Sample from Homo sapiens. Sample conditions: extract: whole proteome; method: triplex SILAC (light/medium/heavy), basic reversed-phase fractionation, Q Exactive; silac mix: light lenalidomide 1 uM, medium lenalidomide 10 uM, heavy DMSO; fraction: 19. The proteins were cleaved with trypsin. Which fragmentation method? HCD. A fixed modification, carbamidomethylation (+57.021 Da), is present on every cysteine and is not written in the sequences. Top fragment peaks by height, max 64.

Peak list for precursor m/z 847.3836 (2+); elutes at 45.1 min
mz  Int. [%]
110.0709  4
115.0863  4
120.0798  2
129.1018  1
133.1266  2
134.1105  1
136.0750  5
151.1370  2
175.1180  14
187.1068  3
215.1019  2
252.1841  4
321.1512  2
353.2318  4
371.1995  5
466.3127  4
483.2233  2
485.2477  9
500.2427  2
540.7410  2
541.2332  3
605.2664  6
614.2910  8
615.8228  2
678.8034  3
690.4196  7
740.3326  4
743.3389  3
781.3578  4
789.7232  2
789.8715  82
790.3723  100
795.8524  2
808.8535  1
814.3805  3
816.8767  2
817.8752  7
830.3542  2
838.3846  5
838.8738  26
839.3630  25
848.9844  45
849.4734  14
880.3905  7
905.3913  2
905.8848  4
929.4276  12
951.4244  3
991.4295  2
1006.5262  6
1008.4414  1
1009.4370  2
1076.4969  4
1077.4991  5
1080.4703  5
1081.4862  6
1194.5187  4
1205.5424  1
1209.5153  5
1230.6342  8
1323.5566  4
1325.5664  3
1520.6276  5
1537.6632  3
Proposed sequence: DVREWQHEEFYR
Probability correct: 99%
Chemical formula: C76H104N22O23 | Calculated monoisotopic mass: 1692.7645 Da | Precursor error: -7.0 ppm | Bond coverage: 11 of 11 | Protein's organism: Homo sapiens | Observed mass: 1692.753 Da
Fragment ions:
110.0709: Imm-H
120.0798: Imm-F
136.0750: Imm-Y
175.1180: y1
187.1068: a2
215.1019: b2
321.1512: y2-NH3
371.1995: b3
483.2233: b4-NH3
485.2477: y3
500.2427: b4
540.7410: b8++
605.2664: b9++
614.2910: y4
678.8034: b10++
740.3326: y10++
743.3389: y5
781.3578: y11-NH3++
789.8715: y11++
790.3723: y11++ 13C
814.3805: b6
838.3846: parent-H2O++
838.8738: parent-NH3++
880.3905: y6
951.4244: b7
991.4295: y7-NH3
1008.4414: y7
1009.4370: y7 13C
1080.4703: b8
1194.5187: y8
1209.5153: b9
1323.5566: y9